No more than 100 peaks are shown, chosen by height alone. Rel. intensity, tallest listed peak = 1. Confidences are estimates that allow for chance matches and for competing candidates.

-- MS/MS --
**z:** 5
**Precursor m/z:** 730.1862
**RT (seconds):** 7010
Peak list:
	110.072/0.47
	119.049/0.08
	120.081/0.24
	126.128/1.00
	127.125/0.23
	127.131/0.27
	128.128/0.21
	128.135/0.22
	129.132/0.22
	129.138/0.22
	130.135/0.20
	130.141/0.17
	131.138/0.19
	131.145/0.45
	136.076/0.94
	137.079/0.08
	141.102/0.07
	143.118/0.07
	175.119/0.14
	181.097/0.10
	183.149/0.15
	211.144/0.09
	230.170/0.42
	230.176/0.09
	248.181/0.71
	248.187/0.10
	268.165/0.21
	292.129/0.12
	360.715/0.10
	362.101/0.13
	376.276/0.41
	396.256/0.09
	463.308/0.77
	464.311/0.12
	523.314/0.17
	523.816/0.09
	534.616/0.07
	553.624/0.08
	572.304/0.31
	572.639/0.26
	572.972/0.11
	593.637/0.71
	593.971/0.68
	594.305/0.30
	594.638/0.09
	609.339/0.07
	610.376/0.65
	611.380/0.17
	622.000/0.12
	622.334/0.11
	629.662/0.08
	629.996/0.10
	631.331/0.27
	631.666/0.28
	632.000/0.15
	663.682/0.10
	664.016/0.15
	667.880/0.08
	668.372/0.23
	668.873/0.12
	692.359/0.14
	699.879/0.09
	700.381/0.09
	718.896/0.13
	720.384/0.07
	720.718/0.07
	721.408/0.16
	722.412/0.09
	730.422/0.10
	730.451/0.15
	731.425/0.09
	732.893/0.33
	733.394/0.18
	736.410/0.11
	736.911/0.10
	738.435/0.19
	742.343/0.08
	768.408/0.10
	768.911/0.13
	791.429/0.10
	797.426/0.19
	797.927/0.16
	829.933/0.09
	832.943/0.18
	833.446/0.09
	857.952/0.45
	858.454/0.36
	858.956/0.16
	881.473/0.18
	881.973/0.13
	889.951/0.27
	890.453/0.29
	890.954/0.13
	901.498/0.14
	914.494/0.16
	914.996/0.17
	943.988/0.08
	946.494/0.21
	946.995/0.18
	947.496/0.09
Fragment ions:
y1 +K(+229.16): 376.276
y2 +S: 463.308
y3 +F: 610.376
y4 +Q: 738.435
y5 +Y: 901.498
y12 2+: 829.933
b11 2+: 699.879
b12 2+ +H: 768.408
b14 2+ +QD: 889.951
b14 3+: 593.637
b15 2+ +L: 946.494
b15 3+: 631.331
b16 3+ +P: 663.682
b18 3+ +LG: 720.384
y4-NH3: 721.408
y4-H2O 2+: 360.715
int. LP-CO: 183.149
int. LP: 211.144
int. PLG: 268.165
int. YQ: 292.129
int. MDD: 362.101
Imm-H: 110.072
Imm-F: 120.081
Imm-Y: 136.076
tag ion: 230.170
reporter ion: 126.128
reporter ion: 127.125
reporter ion: 127.131
reporter ion: 128.128
reporter ion: 128.135
reporter ion: 129.132
reporter ion: 129.138
reporter ion: 130.135
reporter ion: 130.141
reporter ion: 131.138
reporter ion: 131.145
Imm-Y isotope: 137.079
y2 isotope: 464.311
b14 3+ isotope: 593.971
b14 3+ 2nd isotope: 594.305
b14 3+ 3rd isotope: 594.638
y3 isotope: 611.380
b15 3+ isotope: 631.666
b15 3+ 2nd isotope: 632.000
b16 3+ isotope: 664.016
b11 2+ isotope: 700.381
b18 3+ isotope: 720.718
y4-NH3 isotope: 722.412
b12 2+ isotope: 768.911
b14 2+ isotope: 890.453
b14 2+ 2nd isotope: 890.954
b15 2+ isotope: 946.995
b15 2+ 2nd isotope: 947.496
Interpretation: (+229.16)-M(+15.99)HAAYIRPGGVHQDLPLGLMDDIYQFSK(+229.16) 99%
Formula: C159[13C]8H258N40[15N]2O45S2 | Theoretical neutral mass: 3645.8842 Da | Mass error: +2.9 ppm | Protein: NADH dehydrogenase [ubiquinone] iron-sulfur protein 2, mitochondrial (NDUFS2, O75306) | Neutral mass: 3645.895 Da | Order taken from the database: M1-V11, Q13-D14, L17-G18, L19-I23

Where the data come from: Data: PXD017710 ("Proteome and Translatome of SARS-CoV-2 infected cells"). The sample was prepared from Homo sapiens. Recorded for this sample: run type: fraction series; material: cells; fraction: 6. The protein sample was treated with trypsin for digestion. For these measurements the instrument was Q Exactive HF and fragmentation was done by HCD.